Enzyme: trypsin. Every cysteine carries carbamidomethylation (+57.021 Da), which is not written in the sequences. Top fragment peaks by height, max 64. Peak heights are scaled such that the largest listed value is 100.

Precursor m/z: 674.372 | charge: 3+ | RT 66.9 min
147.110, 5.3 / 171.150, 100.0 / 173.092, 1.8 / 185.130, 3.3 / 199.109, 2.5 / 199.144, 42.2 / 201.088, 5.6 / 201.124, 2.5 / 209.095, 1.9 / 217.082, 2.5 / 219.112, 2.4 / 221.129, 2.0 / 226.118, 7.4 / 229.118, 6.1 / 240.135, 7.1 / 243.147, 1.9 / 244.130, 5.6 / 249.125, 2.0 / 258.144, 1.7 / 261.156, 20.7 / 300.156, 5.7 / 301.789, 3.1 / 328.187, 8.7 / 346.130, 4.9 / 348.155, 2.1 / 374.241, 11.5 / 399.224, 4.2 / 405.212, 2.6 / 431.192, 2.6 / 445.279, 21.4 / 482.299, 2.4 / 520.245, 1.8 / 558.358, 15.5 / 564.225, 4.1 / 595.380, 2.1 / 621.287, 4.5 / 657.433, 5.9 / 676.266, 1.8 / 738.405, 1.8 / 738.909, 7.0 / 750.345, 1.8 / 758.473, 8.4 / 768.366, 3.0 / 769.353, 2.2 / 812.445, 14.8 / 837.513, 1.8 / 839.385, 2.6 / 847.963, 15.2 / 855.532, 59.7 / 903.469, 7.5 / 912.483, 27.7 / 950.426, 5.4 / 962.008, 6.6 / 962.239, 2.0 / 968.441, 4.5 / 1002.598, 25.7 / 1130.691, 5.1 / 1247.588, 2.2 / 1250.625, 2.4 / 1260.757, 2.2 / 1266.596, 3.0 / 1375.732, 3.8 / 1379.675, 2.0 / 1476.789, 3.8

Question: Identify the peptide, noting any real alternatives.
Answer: VVEAFTDEKFPTVIALNK
Match probability: 99%
Other possibilities: none close

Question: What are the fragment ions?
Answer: a2 at 171.150, y8 at 855.532, b2 at 199.144, y9 at 1002.598, y4 at 445.279, y2 at 261.156, y5 at 558.358, y3 at 374.241, b3 at 328.187, y7 at 758.473, y16-NH3^2 at 903.469, EK-H2O internal at 240.135, VE internal at 229.118, y6 at 657.433, VEA internal at 300.156, y2-NH3 at 244.130, EA internal at 201.088, y1 at 147.110, y10 at 1130.691, b4 at 399.224, IA internal at 185.130, EKF internal at 405.212, TV internal at 201.124, TD internal at 217.082, PT internal at 199.109, PTVIA internal at 482.299, AF internal at 219.112, PTVIAL internal at 595.380, EAF internal at 348.155, FT-CO internal at 221.129, FT internal at 249.125, y2-H2O at 243.147, y8-H2O at 837.513, y13^2 at 738.405, EA-CO internal at 173.092, EK internal at 258.144

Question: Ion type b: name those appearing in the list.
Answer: b2, b3 and b4.

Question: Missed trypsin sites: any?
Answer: The enzyme failed to cut after K9, giving a count of 1.

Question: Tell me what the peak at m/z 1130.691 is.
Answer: m/z 1130.691 is labelled y10, which refers to the last 10 residues (KFPTVIALNK), charge 1+.